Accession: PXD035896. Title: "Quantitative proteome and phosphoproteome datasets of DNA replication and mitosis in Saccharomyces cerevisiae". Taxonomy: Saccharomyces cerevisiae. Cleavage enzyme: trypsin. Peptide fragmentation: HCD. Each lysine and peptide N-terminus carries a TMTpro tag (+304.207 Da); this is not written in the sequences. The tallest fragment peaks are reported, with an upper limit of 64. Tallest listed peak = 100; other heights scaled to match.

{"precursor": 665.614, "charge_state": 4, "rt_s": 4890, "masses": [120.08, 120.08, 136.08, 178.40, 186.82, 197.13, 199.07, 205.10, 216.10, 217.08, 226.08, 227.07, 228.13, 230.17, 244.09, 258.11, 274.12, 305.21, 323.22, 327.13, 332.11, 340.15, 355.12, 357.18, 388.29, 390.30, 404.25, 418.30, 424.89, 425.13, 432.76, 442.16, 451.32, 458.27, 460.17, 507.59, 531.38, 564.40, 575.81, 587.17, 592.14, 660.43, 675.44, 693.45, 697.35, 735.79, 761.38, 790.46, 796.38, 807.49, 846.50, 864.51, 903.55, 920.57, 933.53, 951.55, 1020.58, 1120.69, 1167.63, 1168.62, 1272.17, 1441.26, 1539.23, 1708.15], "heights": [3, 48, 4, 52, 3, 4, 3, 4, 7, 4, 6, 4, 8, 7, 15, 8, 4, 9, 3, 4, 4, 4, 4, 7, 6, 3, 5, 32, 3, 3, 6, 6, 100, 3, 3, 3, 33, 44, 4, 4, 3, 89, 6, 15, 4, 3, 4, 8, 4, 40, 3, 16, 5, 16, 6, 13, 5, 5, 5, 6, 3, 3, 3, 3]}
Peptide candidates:
1) LLEFGSSEDQESILNELK | 99%
PTMs: only the fixed ones | Elemental formula: C105[13C]14H193N23[15N]4O40 | Calculated monoisotopic mass: 2658.4249 Da | Intensity explained: 77% | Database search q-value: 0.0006 | Precursor neutral mass: 2658.427 Da
Peaks accounted for: [(120.08, "imm. F"), (199.07, "int SE-H2O"), (205.10, "int FG"), (216.10, "int DQ-CO"), (217.08, "int SE"), (228.13, "int LN"), (244.09, "int DQ"), (258.11, "int QE"), (305.21, "intact tag"), (332.11, "int SED"), (357.18, "int LNE"), (390.30, "a1"), (404.25, "y4^2+"), (418.30, "b1"), (451.32, "y1"), (460.17, "int SEDQ"), (531.38, "b2"), (564.40, "y2"), (660.43, "b3"), (675.44, "y3-H2O"), (693.45, "y3"), (790.46, "y4-NH3"), (807.49, "b4"), (846.50, "b5-H2O"), (864.51, "b5"), (903.55, "y5-NH3"), (920.57, "y5"), (933.53, "b6-H2O"), (951.55, "b6"), (1020.58, "b7-H2O"), (1120.69, "y7"), (1167.63, "b8"), (1168.62, "b8 13C")]